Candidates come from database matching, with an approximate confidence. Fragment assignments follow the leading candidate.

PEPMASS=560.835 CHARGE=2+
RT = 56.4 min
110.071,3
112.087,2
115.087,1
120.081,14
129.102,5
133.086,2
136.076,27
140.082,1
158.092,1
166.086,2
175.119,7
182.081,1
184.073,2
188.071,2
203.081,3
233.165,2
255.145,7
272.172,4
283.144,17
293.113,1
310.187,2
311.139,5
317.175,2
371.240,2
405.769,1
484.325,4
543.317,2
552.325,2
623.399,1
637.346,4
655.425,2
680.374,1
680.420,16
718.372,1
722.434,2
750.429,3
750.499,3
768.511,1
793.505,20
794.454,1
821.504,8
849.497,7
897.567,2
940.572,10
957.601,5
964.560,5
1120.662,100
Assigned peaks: Imm-R-NH3 = 112.087 | Imm-F = 120.081 | Imm-Y = 136.076 | y1-NH3 = 158.092 | y1 = 175.119 | y2-NH3 = 255.145 | y2 = 272.172 | a2 = 283.144 | b2 = 311.139 | y3 = 371.240 | y7 2+ = 405.769 | y4 = 484.325 | p-NH3 2+ = 552.325 | y5-NH3 = 623.399 | b5 = 637.346 | y6-NH3 = 680.420 | a6 = 722.434 | b6 = 750.429 | y7-NH3 = 793.505 | a7 = 821.504 | b7 = 849.497 | y8-NH3 = 940.572 | y8 = 957.601 | p = 1120.662
Suggested sequence: YFLGRLVPR
Chance of being right: 99%
PTMs: none | Monoisotopic mass: 1119.6553 Da | Explained intensity: 85% | Cleavages seen: 6 of 8 | Protein: TYRO protein tyrosine kinase-binding protein (TYROBP, O43914) | Organism: Homo sapiens | Residues the ladder does not order: L3-R5

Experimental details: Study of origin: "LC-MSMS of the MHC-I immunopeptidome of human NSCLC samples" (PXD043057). The sample was prepared from Homo sapiens. Conditions of this sample: material: lung tumor tissue; clinical group: non-small cell lung carcinoma; extract: MHC class I immunoprecipitation (W6/32), eluted peptides. No protease was used to prepare these peptides. The instrument used was orbitrap.